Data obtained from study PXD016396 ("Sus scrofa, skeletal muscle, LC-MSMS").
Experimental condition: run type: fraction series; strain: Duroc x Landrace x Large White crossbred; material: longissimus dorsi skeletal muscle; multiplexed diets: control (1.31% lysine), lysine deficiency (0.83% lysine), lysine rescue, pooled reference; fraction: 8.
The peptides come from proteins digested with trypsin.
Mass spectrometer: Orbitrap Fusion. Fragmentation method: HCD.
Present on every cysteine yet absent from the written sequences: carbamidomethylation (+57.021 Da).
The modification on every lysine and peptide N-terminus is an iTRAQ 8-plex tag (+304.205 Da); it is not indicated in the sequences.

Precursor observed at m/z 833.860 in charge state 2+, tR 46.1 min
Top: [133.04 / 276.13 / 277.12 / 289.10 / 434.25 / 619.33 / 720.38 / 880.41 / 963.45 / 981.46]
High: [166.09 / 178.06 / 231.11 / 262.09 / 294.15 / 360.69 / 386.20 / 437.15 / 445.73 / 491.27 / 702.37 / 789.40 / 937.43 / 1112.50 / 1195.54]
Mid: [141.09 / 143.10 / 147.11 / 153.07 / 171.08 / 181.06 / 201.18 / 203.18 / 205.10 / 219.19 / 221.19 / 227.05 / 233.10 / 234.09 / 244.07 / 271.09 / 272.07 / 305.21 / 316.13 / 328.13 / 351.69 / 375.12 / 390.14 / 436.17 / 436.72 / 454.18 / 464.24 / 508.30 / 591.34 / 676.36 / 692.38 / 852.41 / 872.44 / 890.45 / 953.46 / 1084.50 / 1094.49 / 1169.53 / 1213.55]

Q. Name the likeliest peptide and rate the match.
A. EGQTCTMTCQF
Probability correct: 0.99

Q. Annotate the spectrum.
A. 434.25 -> b1+ | 276.13 -> y2-H2O+ | 619.33 -> b3+ | 981.46 -> b6+ | 277.12 -> y2-NH3+ | 963.45 -> b6-H2O+ | 289.10 -> internal-CQ | 133.04 -> C(cam) immonium | 720.38 -> b4+ | 880.41 -> b5+ | 262.09 -> internal-TC | 1112.50 -> b7+ | 437.15 -> y3-NH3+ | 491.27 -> b2+ | 166.09 -> y1+ | 294.15 -> y2+ | 702.37 -> b4-H2O+ | 1195.54 -> b8-H2O+ | 852.41 -> a5+ | 591.34 -> a3+ | 953.46 -> a6+ | 1084.50 -> a7+ | 233.10 -> internal-TM | 234.09 -> internal-TC-CO | 390.14 -> internal-QTC | 454.18 -> y3+ | 1094.49 -> b7-H2O+ | 1213.55 -> b8+ | 692.38 -> a4+ | 205.10 -> internal-TM-CO | 244.07 -> internal-TC-H2O | 436.17 -> y3-H2O+